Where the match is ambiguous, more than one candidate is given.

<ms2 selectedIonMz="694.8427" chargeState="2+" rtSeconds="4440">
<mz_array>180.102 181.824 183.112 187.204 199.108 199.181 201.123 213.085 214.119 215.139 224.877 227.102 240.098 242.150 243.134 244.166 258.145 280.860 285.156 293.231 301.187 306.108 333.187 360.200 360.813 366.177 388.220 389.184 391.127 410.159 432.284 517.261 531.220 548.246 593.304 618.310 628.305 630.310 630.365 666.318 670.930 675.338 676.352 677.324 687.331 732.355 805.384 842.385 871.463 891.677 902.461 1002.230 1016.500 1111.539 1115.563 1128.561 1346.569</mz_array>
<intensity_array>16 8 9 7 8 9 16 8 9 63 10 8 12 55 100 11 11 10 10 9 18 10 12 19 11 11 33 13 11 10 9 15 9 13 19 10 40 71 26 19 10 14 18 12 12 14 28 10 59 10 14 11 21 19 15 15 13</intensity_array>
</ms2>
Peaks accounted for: y4 at 360.200, y7 +SID at 675.338, y9 +PV at 871.463, y11 +QE at 1128.561, b3 +IM(+15.99)Q at 389.184, y11-NH3 at 1111.539
Best candidate: IM(+15.99)QEPVSIDGAGR
Match confidence: 90%
Calculated monoisotopic mass: 1387.6766 Da; Matched intensity: 13%; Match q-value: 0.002; From protein: tRNA pseudouridine synthase A (truA, Q8KDR7); Precursor neutral mass: 1387.671 Da

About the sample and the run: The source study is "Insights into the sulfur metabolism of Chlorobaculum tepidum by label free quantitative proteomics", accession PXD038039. The sample comes from Chlorobaculum tepidum TLS. Experimental condition: material: whole cell lysate; time: 40 hours post incubation. The proteins underwent trypsin digestion. Ion dissociation was performed by HCD.